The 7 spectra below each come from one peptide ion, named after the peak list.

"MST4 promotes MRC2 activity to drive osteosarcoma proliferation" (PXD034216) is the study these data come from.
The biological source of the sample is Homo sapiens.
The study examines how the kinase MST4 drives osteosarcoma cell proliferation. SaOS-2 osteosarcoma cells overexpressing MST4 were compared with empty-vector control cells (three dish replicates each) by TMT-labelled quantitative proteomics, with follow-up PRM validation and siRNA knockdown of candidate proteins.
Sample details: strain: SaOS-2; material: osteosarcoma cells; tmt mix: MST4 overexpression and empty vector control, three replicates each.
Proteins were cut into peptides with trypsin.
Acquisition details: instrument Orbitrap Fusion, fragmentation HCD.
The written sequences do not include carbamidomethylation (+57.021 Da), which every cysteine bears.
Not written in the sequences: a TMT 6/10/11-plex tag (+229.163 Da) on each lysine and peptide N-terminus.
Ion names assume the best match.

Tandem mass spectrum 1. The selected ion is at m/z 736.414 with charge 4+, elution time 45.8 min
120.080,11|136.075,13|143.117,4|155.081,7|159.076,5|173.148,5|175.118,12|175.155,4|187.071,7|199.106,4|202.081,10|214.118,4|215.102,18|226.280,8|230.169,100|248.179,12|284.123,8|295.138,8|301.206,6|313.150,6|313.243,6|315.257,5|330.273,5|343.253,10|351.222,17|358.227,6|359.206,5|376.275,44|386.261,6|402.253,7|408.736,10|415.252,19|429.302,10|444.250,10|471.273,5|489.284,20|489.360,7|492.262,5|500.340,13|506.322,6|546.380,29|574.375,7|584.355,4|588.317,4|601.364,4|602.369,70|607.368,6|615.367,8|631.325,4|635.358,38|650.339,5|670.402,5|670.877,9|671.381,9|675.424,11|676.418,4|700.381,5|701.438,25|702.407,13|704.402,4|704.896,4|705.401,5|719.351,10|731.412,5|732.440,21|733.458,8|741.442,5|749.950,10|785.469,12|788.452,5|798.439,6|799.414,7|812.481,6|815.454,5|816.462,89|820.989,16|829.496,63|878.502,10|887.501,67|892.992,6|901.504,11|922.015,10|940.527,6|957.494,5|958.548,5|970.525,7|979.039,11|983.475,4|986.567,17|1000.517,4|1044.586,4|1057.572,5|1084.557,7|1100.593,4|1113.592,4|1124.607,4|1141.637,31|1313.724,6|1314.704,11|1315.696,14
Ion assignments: 155.081 PG internal, 159.076 DA-CO internal, 187.071 DA internal, 202.081 NS internal, 214.118 VN internal, 215.102 VD internal, 230.169 cleaved tag, 284.123 PGE internal, 295.138 PSQ-H2O internal, 301.206 b1, 313.150 PSQ internal, 376.275 y1, 402.253 b2, 415.252 y6++, 429.302 AK internal, 471.273 b3-H2O, 489.284 b3, 489.360 y2, 500.340 AAK internal, 546.380 y3, 574.375 a4, 584.355 b4-H2O, 602.369 b4, 615.367 DAAK internal, 670.402 KPSQ internal, 675.424 y4, 701.438 b5, 732.440 y5, 741.442 y10-NH3++, 749.950 y10++, 785.469 y11++, 816.462 b6, 820.989 y12++, 829.496 y6, 878.502 y13++, 887.501 b7, 892.992 b14-NH3++, 901.504 b14++, 922.015 y14++, 940.527 y7-NH3, 970.525 y15-NH3++, 979.039 y15++, 986.567 b8, 1044.586 y8, 1057.572 b17++, 1124.607 y9-NH3, 1141.637 y9
Peptide call: ATSLVDAVNSDAAKPSQPGEGLK
Conf.: 0.99

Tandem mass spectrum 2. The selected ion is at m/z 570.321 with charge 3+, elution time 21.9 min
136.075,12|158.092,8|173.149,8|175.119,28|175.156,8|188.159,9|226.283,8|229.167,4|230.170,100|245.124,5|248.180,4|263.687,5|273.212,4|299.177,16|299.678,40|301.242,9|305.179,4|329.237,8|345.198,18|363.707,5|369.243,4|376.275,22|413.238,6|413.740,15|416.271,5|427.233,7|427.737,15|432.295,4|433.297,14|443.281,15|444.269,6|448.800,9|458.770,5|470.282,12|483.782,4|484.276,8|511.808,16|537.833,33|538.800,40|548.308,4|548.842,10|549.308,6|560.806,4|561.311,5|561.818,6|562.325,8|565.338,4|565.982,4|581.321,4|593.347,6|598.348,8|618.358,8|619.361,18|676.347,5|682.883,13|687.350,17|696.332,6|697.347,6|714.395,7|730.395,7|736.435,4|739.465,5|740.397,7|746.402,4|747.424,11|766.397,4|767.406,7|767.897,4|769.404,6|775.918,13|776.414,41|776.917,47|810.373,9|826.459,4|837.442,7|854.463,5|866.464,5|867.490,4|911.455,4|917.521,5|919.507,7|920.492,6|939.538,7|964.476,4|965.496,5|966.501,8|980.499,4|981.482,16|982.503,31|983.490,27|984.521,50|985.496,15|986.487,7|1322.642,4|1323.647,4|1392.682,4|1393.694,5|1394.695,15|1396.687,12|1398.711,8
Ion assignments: 230.170 cleaved tag, 345.198 b1, 376.275 y1, 416.271 a2, 444.269 b2, 511.808 y4++, 560.806 y5-NH3++, 561.311 y5-NH3++ M+1, 682.883 y7++, 687.350 b4
Peptide call: DVQDECKK
Conf.: 0.90

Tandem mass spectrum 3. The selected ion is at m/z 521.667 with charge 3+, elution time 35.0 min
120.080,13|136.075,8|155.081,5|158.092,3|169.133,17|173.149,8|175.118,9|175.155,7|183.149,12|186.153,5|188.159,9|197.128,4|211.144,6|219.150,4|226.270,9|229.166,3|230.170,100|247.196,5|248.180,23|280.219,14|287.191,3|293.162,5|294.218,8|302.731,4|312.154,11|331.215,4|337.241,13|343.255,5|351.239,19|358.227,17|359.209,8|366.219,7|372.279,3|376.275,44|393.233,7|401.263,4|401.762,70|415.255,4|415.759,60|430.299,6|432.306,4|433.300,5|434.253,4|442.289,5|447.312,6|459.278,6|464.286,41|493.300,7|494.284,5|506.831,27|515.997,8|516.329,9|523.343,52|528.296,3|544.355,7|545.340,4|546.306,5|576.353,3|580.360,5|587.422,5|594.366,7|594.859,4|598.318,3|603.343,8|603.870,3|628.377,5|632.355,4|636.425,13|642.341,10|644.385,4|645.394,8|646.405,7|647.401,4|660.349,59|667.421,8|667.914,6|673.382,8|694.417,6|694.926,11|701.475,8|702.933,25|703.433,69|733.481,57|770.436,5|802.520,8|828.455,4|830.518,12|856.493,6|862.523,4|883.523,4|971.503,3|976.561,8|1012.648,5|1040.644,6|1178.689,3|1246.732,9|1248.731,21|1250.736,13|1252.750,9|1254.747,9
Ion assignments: 120.080 F immonium, 230.170 cleaved tag, 294.218 b1++, 351.239 b2++, 376.275 y1, 415.759 b3++, 464.286 b4++, 515.997 prec-NH3+++, 516.329 prec-NH3+++ M+1, 523.343 y2, 587.422 b1, 594.366 b6++, 636.425 y3, 701.475 b2, 733.481 y4, 802.520 a3, 830.518 b3, 862.523 y5, 976.561 y6, 1012.648 a5, 1040.644 b5
Peptide call: KNEPIFK
Conf.: 0.99

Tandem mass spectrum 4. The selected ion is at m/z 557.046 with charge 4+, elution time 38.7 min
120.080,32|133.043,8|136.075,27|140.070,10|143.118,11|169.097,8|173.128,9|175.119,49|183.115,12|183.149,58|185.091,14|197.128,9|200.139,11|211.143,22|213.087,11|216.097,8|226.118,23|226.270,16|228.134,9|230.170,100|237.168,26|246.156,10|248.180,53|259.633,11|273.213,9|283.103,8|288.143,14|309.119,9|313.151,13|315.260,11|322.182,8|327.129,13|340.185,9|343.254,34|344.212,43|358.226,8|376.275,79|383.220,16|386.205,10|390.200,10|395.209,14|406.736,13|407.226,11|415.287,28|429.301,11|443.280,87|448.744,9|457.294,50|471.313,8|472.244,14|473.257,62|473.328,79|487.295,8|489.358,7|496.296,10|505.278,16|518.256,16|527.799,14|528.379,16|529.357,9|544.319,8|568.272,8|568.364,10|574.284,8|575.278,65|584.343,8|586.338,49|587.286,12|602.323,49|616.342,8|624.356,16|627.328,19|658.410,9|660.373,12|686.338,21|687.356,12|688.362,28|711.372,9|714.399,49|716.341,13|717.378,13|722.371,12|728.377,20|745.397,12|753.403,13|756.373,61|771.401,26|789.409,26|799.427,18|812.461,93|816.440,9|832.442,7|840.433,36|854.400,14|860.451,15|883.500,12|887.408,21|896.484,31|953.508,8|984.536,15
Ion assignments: 230.170 cleaved tag, 237.168 y2++, 273.213 a1, 358.226 b2, 376.275 y1, 473.257 b3, 473.328 y2, 627.328 b5, 658.410 y4, 728.377 a6, 756.373 b6, 887.408 b7
Peptide call: AGDPGEMPQSPTGLGQPK
Conf.: 0.90

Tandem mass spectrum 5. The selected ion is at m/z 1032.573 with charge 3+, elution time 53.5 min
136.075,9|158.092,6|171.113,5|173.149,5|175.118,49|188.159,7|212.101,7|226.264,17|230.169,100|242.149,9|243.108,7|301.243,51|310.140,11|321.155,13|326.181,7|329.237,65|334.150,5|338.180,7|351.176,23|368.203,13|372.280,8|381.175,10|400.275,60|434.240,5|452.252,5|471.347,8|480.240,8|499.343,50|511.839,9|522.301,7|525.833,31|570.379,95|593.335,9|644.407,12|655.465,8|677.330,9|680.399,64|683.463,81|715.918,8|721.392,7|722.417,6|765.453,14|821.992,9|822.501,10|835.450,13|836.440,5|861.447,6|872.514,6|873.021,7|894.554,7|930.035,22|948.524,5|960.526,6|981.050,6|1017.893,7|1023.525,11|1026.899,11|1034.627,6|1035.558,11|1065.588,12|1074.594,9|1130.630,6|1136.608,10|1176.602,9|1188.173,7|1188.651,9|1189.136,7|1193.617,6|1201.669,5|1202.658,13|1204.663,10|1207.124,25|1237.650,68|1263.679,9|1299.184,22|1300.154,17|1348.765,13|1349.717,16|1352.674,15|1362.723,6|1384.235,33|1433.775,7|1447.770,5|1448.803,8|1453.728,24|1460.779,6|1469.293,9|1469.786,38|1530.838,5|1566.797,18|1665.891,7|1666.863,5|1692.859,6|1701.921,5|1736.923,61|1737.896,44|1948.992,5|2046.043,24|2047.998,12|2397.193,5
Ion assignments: 136.075 Y immonium, 158.092 y1-NH3, 171.113 AV internal, 175.118 y1, 212.101 PN internal, 230.169 cleaved tag, 242.149 AVA internal, 243.108 NQ internal, 301.243 a1, 310.140 PPD internal, 321.155 y2-NH3, 329.237 b1, 338.180 y2, 368.203 PNR internal, 372.280 a2, 381.175 PPDA internal, 400.275 b2, 434.240 y3-NH3, 471.347 a3, 480.240 PPDAV internal, 499.343 b3, 522.301 y4, 525.833 b8++, 570.379 b4, 593.335 y5, 655.465 a5, 677.330 PNRPPD internal, 680.399 b11++, 683.463 b5, 715.918 b12++, 721.392 y6, 765.453 b13++, 821.992 b14++, 822.501 b14++ M+1, 872.514 b15++, 873.021 b15++ M+1, 894.554 b7, 930.035 b16++, 948.524 y8, 1023.525 y19++, 1026.899 prec-NH3+++, 1035.558 y9, 1065.588 b19-H2O++, 1074.594 b19++, 1136.608 y10, 1207.124 y22++, 1237.650 y11, 1299.184 y24++, 1352.674 y12, 1384.235 y26++, 1453.728 y13, 1566.797 y14, 1736.923 y16, 1948.992 y18, 2046.043 y19
Peptide call: VAVAIPNRPPDAVLTDTTSLNQAALYR
Conf.: 0.99

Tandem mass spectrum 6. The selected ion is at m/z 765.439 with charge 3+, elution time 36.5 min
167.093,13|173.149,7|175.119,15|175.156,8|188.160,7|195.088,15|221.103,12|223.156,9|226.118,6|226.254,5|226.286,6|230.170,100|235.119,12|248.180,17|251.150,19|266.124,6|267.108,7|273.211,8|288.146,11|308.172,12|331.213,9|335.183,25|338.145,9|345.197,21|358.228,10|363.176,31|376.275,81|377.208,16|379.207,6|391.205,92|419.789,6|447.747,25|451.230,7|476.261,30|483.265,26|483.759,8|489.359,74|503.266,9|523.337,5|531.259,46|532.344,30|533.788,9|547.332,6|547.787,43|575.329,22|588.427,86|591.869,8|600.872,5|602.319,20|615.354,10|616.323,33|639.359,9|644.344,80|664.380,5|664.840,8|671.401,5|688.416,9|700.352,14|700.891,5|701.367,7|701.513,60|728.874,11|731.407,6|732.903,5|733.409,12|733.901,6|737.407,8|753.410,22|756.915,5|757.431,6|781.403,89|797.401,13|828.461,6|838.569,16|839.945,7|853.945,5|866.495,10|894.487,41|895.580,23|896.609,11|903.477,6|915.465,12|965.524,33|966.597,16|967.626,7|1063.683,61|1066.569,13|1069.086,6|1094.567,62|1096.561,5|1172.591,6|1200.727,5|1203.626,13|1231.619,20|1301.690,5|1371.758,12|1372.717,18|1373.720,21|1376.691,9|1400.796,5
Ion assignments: 167.093 GH-CO internal, 195.088 GH internal, 223.156 LH-CO internal, 226.118 PAG internal, 230.170 cleaved tag, 235.119 HP internal, 251.150 LH internal, 266.124 AGH internal, 267.108 EH internal, 308.172 GHL internal, 338.145 AEH internal, 345.197 b1, 363.176 HPAG internal, 376.275 y1, 379.207 AGHL internal, 391.205 b5++, 419.789 y5++, 447.747 b6++, 451.230 HIAE internal, 476.261 PAGHL internal, 483.265 b7++, 489.359 y2, 503.266 a3, 531.259 b3, 532.344 y8++, 547.787 b8++, 575.329 PAGHLV internal, 588.427 y3, 600.872 y9++, 644.344 b4, 664.840 b10++, 701.513 y4, 728.874 b12++, 753.410 a5, 781.403 b5, 797.401 b13++, 838.569 y5, 853.945 b14++, 866.495 a6, 894.487 b6, 903.477 b15++, 965.524 b7, 1063.683 y8, 1066.569 a8, 1094.567 b8, 1203.626 a9, 1231.619 b9
Peptide call: DGELHIAEHPAGHLVLK
Conf.: 0.99

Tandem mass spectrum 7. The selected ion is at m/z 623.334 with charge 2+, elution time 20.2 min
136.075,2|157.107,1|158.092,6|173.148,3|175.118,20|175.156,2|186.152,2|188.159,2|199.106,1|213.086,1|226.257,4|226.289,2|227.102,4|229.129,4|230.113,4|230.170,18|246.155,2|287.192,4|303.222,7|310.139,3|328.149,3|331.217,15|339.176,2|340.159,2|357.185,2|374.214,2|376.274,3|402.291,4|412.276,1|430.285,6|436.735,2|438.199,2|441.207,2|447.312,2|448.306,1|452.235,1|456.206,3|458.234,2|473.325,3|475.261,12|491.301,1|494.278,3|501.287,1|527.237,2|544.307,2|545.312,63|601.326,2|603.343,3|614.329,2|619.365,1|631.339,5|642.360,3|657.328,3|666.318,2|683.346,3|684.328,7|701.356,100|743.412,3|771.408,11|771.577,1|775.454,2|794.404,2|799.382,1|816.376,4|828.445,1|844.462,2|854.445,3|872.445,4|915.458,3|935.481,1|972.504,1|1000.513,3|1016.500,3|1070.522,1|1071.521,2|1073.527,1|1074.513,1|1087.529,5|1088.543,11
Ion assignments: 157.107 y1-H2O, 158.092 y1-NH3, 175.118 y1, 199.106 PE-CO internal, 213.086 DP internal, 227.102 PE internal, 229.129 y2-NH3, 230.113 TQ internal, 230.170 cleaved tag, 246.155 y2, 303.222 a1, 310.139 PET-H2O internal, 328.149 PET internal, 331.217 b1, 357.185 y3-NH3, 374.214 y3, 402.291 a2, 412.276 b2-H2O, 430.285 b2, 456.206 PETQ internal, 458.234 y8++, 475.261 y4, 545.312 b3, 614.329 prec-H2O++, 642.360 b4, 683.346 y6-H2O, 684.328 y6-NH3, 701.356 y6, 743.412 a5, 771.408 b5, 816.376 y7, 854.445 b6-H2O, 915.458 y8, 1000.513 b7
Peptide call: TVDPETQAR
Conf.: 0.99